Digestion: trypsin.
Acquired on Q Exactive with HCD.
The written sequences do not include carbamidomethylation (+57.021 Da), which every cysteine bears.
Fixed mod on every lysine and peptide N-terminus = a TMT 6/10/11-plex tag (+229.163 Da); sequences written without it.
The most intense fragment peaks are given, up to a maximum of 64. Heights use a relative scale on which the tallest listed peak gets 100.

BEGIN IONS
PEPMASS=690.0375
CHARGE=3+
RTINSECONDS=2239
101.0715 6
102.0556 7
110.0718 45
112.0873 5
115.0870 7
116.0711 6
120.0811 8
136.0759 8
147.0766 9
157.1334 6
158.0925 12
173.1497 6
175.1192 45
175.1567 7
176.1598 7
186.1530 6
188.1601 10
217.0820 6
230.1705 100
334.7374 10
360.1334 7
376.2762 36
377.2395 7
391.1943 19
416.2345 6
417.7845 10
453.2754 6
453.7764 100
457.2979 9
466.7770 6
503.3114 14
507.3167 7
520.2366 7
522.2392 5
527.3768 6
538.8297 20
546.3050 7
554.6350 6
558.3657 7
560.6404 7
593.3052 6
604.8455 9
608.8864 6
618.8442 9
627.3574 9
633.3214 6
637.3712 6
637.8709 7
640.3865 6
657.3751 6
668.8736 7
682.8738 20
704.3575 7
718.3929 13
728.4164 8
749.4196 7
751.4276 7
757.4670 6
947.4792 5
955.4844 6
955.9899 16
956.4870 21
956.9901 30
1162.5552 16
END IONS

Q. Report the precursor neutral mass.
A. Result 2067.091 Da; calc: (m/z − 1.00728) × 3.

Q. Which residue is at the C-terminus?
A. Arginine, i.e. R.

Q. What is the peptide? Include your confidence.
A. FKGDVACQALESER
Conf.: 99%

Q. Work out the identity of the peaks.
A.
175.1192,y1
391.1943,y3
520.2366,y4
633.3214,y5
704.3575,y6
1162.5552,y10
377.2395,b1
453.7764,b4++
503.3114,b5++
538.8297,b6++
618.8442,b7++
682.8738,b8++
718.3929,b9++
158.0925,y1-NH3
360.1334,int. ACQ
101.0715,imm. Q
102.0556,imm. E
112.0873,imm. R-NH3
120.0811,imm. F
230.1705,tag ion

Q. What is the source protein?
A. Myosin XVIIIb (Myo18b, E9PV66), residues 1491 to 1504.

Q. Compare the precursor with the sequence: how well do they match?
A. The calculated value is m/z 690.0348, and the resulting error is +4.0 ppm.

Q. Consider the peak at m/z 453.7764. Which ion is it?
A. m/z 453.7764 = b4++; the first 4 residues (FKGD), charge 2+.